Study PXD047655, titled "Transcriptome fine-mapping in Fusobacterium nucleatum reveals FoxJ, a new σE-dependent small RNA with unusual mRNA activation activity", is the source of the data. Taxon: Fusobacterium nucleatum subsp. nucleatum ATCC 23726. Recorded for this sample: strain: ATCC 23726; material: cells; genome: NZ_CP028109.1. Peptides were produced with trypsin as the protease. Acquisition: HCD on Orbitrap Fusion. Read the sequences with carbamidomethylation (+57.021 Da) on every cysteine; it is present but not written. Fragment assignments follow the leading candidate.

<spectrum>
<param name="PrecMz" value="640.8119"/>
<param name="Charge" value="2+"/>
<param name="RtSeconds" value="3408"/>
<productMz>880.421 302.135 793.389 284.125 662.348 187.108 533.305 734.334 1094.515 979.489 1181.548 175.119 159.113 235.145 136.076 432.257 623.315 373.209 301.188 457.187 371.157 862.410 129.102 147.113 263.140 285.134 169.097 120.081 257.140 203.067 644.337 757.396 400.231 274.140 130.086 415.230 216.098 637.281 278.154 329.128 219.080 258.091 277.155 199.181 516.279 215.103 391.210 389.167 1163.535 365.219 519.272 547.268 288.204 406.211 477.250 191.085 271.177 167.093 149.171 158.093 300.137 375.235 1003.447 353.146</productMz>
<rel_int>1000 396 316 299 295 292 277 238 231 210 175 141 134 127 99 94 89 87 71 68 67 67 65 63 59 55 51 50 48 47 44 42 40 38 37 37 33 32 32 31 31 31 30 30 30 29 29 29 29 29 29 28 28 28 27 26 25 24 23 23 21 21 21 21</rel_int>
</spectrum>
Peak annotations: 175.119: y1 +R, 288.204: y2 +L, 375.235: y3 +S, 432.257: y4 +G, 533.305: y5 +T, 662.348: y6 +E, 793.389: y7 +M, 880.421: y8 +S, 979.489: y9 +V, 1094.515: y10 +D, 1181.548: y11 +S, 187.108: b2 +VS, 302.135: b3 +D, 158.093: y1-NH3, 271.177: y2-NH3, 415.230: y4-NH3, 516.279: y5-NH3, 644.337: y6-H2O, 862.410: y8-H2O, 1163.535: y11-H2O, 169.097: b2-H2O, 284.125: b3-H2O, 159.113: a2, 274.140: a3, 191.085: int. SM-CO, 203.067: int. SD, 215.103: int. DV, 219.080: int. SM, 389.167: int. SDVS
Assignment: VSDVSMETGSLR (prob. 0.99)
Modifications: none
Elemental formula: C51H89N15O21S
Calculated mass: 1279.6078 Da
Mass error: +1.1 ppm
Share of listed intensity explained: 71%
Bonds covered: 11 of 11
From protein: Aspartyl/glutamyl-tRNA(Asn/Gln) amidotransferase subunit B (gatB, D5RDX8)
Organism: Fusobacterium nucleatum
Precursor neutral mass: 1279.609 Da
Order not shown by the fragments: none
Likely interfering peptide: YVFHPCAQMK, charge 2, m/z 640.80; its peaks: 147.113: y1, 263.140: b2, 278.154: y2, 406.211: y3, 477.250: y4, 547.268: b4, 637.281: y5, 734.334: y6, 1003.447: b8